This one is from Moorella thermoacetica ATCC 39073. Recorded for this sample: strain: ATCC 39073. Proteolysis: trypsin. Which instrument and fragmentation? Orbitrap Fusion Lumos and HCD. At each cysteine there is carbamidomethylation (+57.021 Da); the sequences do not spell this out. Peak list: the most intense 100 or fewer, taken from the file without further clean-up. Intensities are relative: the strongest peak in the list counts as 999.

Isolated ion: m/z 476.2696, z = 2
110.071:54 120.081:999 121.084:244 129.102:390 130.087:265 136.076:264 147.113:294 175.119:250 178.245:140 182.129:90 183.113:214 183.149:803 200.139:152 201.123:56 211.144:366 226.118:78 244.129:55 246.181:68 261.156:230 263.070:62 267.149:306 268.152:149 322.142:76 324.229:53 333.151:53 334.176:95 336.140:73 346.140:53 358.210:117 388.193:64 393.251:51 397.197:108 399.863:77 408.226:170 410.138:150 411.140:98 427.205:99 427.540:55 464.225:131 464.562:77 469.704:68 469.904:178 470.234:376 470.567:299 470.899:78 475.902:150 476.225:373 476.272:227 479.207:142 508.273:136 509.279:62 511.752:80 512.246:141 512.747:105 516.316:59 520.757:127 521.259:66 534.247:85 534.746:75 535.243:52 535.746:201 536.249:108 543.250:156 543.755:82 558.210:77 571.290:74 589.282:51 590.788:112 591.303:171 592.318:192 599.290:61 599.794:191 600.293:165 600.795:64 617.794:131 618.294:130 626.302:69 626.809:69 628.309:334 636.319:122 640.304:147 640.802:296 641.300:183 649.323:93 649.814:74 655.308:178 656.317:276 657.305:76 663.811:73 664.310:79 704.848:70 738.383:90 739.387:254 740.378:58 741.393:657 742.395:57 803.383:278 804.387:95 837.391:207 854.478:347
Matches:
1. PLLGYFNK - near certain
PTMs: none; Theoretical neutral mass: 950.5226 Da; Precursor mass error: +2.2 ppm; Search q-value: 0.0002
Identified fragments: imm. F (120.08), imm. F 13C (121.08), y1-H2O (129.10), y1-NH3 (130.09), imm. Y (136.08), y1 (147.11), a2 (183.15), b2 (211.14), y2-NH3 (244.13), y2 (261.16), b3 (324.23), internal LGY (334.18), y3 (408.23), precursor 2+ (476.27), y4 (571.29), y5 (628.31), y6 (741.39), y6 13C (742.40), y7 (854.48)